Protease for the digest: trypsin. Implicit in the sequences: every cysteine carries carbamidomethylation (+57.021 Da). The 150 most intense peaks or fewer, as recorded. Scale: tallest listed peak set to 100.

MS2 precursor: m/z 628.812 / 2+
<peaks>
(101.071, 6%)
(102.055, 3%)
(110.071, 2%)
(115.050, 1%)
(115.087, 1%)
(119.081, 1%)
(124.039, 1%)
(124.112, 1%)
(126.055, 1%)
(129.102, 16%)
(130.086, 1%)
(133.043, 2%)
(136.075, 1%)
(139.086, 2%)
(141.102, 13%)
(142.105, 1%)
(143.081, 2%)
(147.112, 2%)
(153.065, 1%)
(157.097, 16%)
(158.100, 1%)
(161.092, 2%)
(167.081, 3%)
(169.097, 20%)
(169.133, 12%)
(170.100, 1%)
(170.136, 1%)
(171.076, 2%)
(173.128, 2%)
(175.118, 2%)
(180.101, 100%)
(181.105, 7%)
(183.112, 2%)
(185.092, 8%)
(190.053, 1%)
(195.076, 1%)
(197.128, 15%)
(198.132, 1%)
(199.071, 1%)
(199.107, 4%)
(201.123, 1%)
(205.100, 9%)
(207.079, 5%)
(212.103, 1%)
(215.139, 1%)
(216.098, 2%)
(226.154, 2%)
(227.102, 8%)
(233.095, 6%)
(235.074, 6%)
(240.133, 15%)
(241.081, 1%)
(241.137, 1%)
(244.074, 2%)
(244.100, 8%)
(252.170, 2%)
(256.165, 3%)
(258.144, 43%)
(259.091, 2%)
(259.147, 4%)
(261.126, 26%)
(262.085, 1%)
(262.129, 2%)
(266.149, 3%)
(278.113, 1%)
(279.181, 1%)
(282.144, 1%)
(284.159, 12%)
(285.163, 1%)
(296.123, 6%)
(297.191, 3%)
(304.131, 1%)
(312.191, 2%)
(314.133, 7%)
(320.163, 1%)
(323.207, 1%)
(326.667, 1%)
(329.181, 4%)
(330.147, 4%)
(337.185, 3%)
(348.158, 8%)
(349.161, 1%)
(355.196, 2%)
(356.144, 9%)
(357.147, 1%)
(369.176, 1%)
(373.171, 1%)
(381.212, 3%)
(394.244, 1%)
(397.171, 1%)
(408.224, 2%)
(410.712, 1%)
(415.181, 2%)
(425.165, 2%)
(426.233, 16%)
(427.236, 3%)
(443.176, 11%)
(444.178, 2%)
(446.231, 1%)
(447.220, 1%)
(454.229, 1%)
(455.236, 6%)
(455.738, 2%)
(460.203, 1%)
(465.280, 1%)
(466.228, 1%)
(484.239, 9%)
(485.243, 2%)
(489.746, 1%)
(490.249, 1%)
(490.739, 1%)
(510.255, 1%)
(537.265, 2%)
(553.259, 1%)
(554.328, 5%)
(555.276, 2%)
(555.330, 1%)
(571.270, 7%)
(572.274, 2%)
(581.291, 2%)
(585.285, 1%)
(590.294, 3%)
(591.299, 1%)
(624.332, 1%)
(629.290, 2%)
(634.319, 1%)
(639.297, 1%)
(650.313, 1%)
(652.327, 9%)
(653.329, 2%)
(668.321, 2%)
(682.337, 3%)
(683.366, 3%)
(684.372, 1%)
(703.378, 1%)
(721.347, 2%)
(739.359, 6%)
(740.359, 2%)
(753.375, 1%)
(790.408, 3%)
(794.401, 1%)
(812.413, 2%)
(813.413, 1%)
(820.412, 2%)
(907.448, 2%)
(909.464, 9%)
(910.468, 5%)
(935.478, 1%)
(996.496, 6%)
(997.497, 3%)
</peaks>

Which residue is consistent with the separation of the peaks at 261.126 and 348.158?
The gap equals 87.032 and corresponds to serine (S), which has a residue mass of 87.032.

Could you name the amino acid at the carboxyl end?
The residue is alanine (A).

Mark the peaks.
[(161.092, "y2"), (258.144, "y3"), (329.181, "y4"), (426.233, "y5"), (554.328, "y6"), (683.366, "y7"), (812.413, "y8"), (909.464, "y9"), (455.236, "y9++"), (996.496, "y10"), (261.126, "b2"), (348.158, "b3"), (143.081, "y2-H2O"), (240.133, "y3-H2O"), (794.401, "y8-H2O"), (446.231, "y9-H2O++"), (489.746, "y10-H2O++"), (197.128, "b2-CH4SO"), (284.159, "b3-CH4SO"), (330.147, "b3-H2O"), (381.212, "b4-CH4SO"), (510.255, "b5-CH4SO"), (639.297, "b6-CH4SO"), (935.478, "b9-CH4SO"), (320.163, "a3"), (266.149, "PAP internal"), (296.123, "SPE-H2O internal"), (297.191, "KPA internal"), (314.133, "SPE internal"), (337.185, "PAPA internal"), (355.196, "EKP internal"), (356.144, "PEE internal"), (394.244, "KPAP internal"), (443.176, "SPEE internal"), (484.239, "PEEK internal"), (581.291, "PEEKP internal"), (652.327, "PEEKPA internal"), (102.055, "Imm-E"), (198.132, "b2-CH4SO isotope"), (241.137, "y3-H2O isotope"), (259.147, "y3 isotope"), (262.129, "b2 isotope"), (285.163, "b3-CH4SO isotope"), (349.161, "b3 isotope"), (357.147, "PEE internal isotope"), (427.236, "y5 isotope"), (444.178, "SPEE internal isotope"), (455.738, "y9++ isotope"), (485.243, "PEEK internal isotope"), (490.249, "y10-H2O++ isotope"), (555.330, "y6 isotope"), (653.329, "PEEKPA internal isotope"), (684.372, "y7 isotope"), (813.413, "y8 isotope"), (910.468, "y9 isotope"), (997.497, "y10 isotope")]

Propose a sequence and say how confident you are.
LM[Oxidation]SPEEKPAPAA (99%)

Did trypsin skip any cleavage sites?
No.

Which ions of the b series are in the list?
b2 and b3.

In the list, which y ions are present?
y2, y3, y4, y5, y6, y7, y8, y9 and y10.